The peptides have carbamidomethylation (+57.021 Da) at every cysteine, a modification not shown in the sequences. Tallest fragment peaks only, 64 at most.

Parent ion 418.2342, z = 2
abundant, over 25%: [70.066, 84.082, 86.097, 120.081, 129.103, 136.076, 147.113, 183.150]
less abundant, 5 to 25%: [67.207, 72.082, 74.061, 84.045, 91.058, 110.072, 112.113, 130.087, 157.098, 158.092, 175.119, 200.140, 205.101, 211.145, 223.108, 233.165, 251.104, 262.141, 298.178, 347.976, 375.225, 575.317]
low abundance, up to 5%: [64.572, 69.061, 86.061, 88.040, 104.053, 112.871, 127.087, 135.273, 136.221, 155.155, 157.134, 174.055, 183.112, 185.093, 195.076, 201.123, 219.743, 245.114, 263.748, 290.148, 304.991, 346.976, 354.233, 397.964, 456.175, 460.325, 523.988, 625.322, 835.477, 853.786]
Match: LPSYLDK, probability 40%; alternatively IPSYLDK, probability 40%; alternatively PSYLIDK, probability 10%
Observed mass: 834.454 Da
Labelled peaks for the first candidate: 70.066 P immonium, 84.082 K-NH3 immonium, 86.097 L/I immonium, 88.040 D immonium, 129.103 y1-H2O, 130.087 y1-NH3, 136.076 Y immonium, 147.113 y1, 157.098 int PS-CO, 183.150 a2, 185.093 int PS, 211.145 b2, 223.108 int SY-CO, 245.114 y2-NH3, 251.104 int SY, 262.141 y2, 298.178 b3, 375.225 y3, 625.322 y5

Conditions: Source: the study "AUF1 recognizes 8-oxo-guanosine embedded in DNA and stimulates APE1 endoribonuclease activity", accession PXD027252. The specimen is from Homo sapiens. The sample: treatment: bait: dsDNA with 8-oxo-riboG. Peptides were generated by digestion with trypsin. The spectra come from Q Exactive, and fragmentation was by HCD.